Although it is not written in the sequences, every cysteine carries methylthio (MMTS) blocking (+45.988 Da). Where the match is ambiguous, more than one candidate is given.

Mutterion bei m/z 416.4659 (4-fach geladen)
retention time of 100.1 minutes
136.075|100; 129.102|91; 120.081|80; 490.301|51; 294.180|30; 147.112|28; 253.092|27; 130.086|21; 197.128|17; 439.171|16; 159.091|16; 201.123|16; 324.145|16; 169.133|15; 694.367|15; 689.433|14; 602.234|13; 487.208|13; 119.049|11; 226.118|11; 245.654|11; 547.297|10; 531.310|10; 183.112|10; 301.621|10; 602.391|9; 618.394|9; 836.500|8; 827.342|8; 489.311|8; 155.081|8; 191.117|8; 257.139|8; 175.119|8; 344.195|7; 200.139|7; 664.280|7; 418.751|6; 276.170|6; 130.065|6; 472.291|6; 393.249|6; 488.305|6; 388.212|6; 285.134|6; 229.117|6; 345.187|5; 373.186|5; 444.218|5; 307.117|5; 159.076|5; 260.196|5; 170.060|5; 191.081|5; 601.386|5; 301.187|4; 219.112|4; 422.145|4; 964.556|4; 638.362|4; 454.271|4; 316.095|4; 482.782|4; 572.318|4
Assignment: YWHDPGAFAKPVFK - very strong, 99%
Modified residues: none
Elemental formula: C83H111N19O18
Explained intensity: 78%
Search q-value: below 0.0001
Protein match: S-adenosylmethionine permease SAM3 (SAM3, Q08986)
Location: 252-265
Taxon: Saccharomyces cerevisiae
Measured neutral mass: 1661.834 Da
Fragment assignments: 147.112 is y1, 294.180 is y2, 393.249 is y3, 197.128 is y3 2+, 490.301 is y4, 245.654 is y4 2+, 618.394 is y5, 689.433 is y6, 836.500 is y7, 418.751 is y7 2+, 454.271 is y8 2+, 964.556 is y9, 482.782 is y9 2+, 531.310 is y10 2+, 487.208 is b3, 602.234 is b4, 301.621 is b4 2+, 827.342 is b7, 129.102 is y1-H2O, 130.086 is y1-NH3, 276.170 is y2-H2O, 472.291 is y4-H2O, 301.187 is y5-NH3 2+, 155.081 is PG internal, 191.117 is AF-CO internal, 200.139 is AK internal, 219.112 is AF internal, 226.118 is PGA internal, 253.092 is HD internal, 324.145 is WH internal, 344.195 is PVF internal, 373.186 is PGAF internal, 439.171 is WHD internal, 572.318 is PGAFAK internal, 120.081 is Imm-F, 136.075 is Imm-Y, 159.091 is Imm-W

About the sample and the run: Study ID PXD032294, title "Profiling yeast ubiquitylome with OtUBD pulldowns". The sample under study is from Saccharomyces cerevisiae. Sample conditions: material: whole cell lysate, affinity pulldown eluate; medium: YPD; time: mid-exponential phase. Enzymatic digestion was performed using trypsin. Measured on Q Exactive.